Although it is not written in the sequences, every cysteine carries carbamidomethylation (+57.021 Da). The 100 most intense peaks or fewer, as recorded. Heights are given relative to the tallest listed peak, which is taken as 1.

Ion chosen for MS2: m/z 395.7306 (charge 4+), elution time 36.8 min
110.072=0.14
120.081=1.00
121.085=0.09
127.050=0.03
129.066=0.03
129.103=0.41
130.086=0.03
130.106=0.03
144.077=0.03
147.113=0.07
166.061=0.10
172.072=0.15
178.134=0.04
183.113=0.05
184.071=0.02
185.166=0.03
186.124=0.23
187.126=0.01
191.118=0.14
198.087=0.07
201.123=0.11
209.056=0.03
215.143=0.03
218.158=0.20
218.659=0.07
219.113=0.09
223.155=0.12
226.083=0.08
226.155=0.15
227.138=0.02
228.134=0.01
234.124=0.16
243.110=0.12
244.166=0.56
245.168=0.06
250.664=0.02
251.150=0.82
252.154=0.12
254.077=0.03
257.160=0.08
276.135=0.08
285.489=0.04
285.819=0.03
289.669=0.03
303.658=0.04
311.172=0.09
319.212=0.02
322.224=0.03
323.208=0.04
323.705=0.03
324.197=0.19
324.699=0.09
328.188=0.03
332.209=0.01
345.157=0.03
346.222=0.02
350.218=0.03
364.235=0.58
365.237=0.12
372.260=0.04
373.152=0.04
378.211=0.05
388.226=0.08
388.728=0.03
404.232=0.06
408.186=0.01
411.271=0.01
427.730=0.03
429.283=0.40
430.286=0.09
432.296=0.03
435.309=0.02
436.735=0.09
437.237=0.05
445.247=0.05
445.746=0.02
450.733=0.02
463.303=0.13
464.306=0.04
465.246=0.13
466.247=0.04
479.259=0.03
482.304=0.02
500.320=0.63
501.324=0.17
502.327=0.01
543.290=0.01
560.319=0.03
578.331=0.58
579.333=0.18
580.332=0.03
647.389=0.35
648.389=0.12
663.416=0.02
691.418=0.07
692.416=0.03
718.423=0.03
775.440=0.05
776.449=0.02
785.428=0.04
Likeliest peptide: LHLVDLNGAFAGKPK, very high
Molecular formula: C73H118N20O19
Error: +3.2 ppm
Matched intensity: 85%
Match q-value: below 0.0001
Ion assignments: 110.072 imm H, 120.081 imm F, 121.085 imm F M+1, 129.066 int GA, 129.103 y1-H2O, 130.086 y1-NH3, 130.106 y1-H2O M+1, 144.077 int NG-CO, 147.113 y1, 172.072 int NG, 186.124 int GK, 187.126 int GK M+1, 191.118 int AF-CO, 215.143 y4²⁺, 219.113 int AF, 223.155 a2, 226.155 y2-H2O, 227.138 y2-NH3, 228.134 int LN, 243.110 int NGA, 244.166 y2, 245.168 y2 M+1, 250.664 y5²⁺, 251.150 b2, 252.154 b2 M+1, 257.160 int AGK, 276.135 int GAF, 289.669 b5²⁺, 324.197 y6²⁺, 324.699 y6²⁺ M+1, 328.188 int LVD, 346.222 b3-H2O, 350.218 int HLV, 364.235 b3, 365.237 b3 M+1, 372.260 y3, 388.226 y8²⁺, 388.728 y8²⁺ M+1, 404.232 int FAGK, 411.271 y4-H2O, 429.283 y4, 430.286 y4 M+1, 435.309 a4, 436.735 y9-NH3²⁺, 437.237 y9-NH3²⁺ M+1, 445.247 y9²⁺, 445.746 y9²⁺ M+1, 463.303 b4, 464.306 b4 M+1, 465.246 int HLVD, 466.247 int HLVD M+1, 500.320 y5, 501.324 y5 M+1, 502.327 y5 M+2, 560.319 b5-H2O, 578.331 b5, 579.333 b5 M+1, 580.332 b5 M+2, 647.389 y6, 648.389 y6 M+1, 663.416 a6, 691.418 b6, 692.416 b6 M+1, 718.423 y7, 775.440 y8, 776.449 y8 M+1

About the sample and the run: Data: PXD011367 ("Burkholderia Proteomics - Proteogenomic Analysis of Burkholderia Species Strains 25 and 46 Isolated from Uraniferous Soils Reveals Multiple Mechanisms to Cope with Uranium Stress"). Source species: Burkholderia sp. H5.7(2011). Recorded for this sample: strain: SRS-46; genome: SAMN08567954; material: cells; treatment: untreated (no uranium); dose: 0 µM uranium; time: 1 day; medium: 4 M medium with 0.04% yeast extract. Digestion protease: trypsin. Run on Q Exactive.